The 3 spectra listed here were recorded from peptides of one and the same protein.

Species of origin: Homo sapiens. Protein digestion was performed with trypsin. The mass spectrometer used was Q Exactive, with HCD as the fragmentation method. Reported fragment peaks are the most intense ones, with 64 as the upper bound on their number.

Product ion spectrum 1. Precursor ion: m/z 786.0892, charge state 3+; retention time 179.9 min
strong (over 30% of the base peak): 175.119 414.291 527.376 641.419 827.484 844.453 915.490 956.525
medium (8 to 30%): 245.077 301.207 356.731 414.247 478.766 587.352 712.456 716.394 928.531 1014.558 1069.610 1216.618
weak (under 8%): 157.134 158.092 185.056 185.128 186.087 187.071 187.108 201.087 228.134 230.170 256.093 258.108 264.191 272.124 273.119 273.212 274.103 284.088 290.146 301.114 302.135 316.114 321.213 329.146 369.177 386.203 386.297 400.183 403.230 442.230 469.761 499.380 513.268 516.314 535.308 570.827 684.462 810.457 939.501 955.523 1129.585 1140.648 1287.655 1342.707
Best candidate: [+229.1629]-ALINADELASDVAGAEALLDR
Conf.: firm
Fragment matches:
ion	m/z
y1	175.119
y2	290.146
y3	403.230
y4	516.314
y5	587.352
y6	716.394
y8	844.453
y9	915.490
y10	1014.558
y11	1129.585
y12	1216.618
y13	1287.655
b1	301.207
b2	414.291
b3	527.376
b4	641.419
b5	712.456
b6	827.484
b7	956.525
b8	1069.610
b9	1140.648
b11	1342.707
y1-NH3	158.092
y2-NH3	273.119
y3-NH3	386.203
b6-NH3	810.457
b7-NH3	939.501
a1	273.212
a2	386.297
a3	499.380
a5	684.462
a7	928.531
internal-LA-CO	157.134
internal-LA	185.128
internal-NA	186.087
internal-AD	187.071
internal-AE	201.087
internal-IN	228.134
internal-DE	245.077
internal-ASD-H2O	256.093
internal-GAE	258.108
internal-AEA	272.124
internal-ASD	274.103
internal-NAD	301.114
internal-SDV	302.135
internal-ADE	316.114
internal-AGAE	329.146
whole tag	230.170

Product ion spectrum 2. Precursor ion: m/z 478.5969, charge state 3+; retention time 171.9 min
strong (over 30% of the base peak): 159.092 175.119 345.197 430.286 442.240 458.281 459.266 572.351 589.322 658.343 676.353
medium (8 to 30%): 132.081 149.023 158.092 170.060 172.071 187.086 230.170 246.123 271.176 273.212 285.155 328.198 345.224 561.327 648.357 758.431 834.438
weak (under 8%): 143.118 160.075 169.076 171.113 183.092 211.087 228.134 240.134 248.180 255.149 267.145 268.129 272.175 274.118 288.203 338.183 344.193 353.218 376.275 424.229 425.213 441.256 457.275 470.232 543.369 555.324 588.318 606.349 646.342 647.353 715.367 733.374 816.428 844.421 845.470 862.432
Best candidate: [+229.1629]-DLMSWINGIR
Conf.: firm
Fragment matches:
ion	m/z
y1	175.119
y2	288.203
y3	345.224
y4	459.266
y5	572.351
y6	758.431
y7	845.470
b1	345.197
b2	458.281
b3	589.322
b4	676.353
b5	862.432
y1-NH3	158.092
y2-NH3	271.176
y3-NH3	328.198
y4-H2O	441.256
y4-NH3	442.240
y5-NH3	555.324
b4-H2O	658.343
b5-H2O	844.421
a2	430.286
a3	561.327
a4	648.357
a5	834.438
internal-GI-CO	143.118
internal-GI	171.113
internal-NG	172.071
internal-IN	228.134
internal-SW-CO	246.123
internal-SW	274.118
internal-ING	285.155
imm W	159.092
whole tag	230.170

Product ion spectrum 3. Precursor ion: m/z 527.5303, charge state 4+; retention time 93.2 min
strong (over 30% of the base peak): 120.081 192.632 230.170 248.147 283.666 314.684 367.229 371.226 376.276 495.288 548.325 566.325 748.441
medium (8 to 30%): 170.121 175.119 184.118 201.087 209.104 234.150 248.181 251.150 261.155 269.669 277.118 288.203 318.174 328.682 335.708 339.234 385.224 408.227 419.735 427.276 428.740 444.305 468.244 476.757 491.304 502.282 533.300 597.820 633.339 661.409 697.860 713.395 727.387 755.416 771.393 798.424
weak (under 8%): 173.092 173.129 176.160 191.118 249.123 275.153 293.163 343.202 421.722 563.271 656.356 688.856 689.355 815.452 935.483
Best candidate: [+229.1629]-HQAFEAELHANADRIR
Conf.: firm
Fragment matches:
ion	m/z
y1	175.119
y2	288.203
y3	444.305
y7	815.452
y7(2+)	408.227
y8(2+)	476.757
y8(3+)	318.174
y9(2+)	533.300
y10(2+)	597.820
y11(2+)	633.339
y12(2+)	697.860
y13(2+)	771.393
b1	367.229
b1(2+)	184.118
b2	495.288
b2(2+)	248.147
b3	566.325
b3(2+)	283.666
b4	713.395
b5(2+)	421.722
y3-NH3	427.276
y6-NH3	727.387
y7-NH3	798.424
y8-NH3	935.483
y8-NH3(2+)	468.244
y12-H2O(2+)	688.856
b3-NH3(2+)	275.153
a1	339.234
internal-EA-CO	173.092
internal-EA	201.087
internal-HA	209.104
internal-FE-CO	249.123
internal-LH	251.150
internal-FE	277.118
imm F	120.081
whole tag	230.170
y12-H2O(2+) 13C	689.355

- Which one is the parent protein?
  Spectrin alpha chain, non-erythrocytic 1 (SPTAN1, Q13813).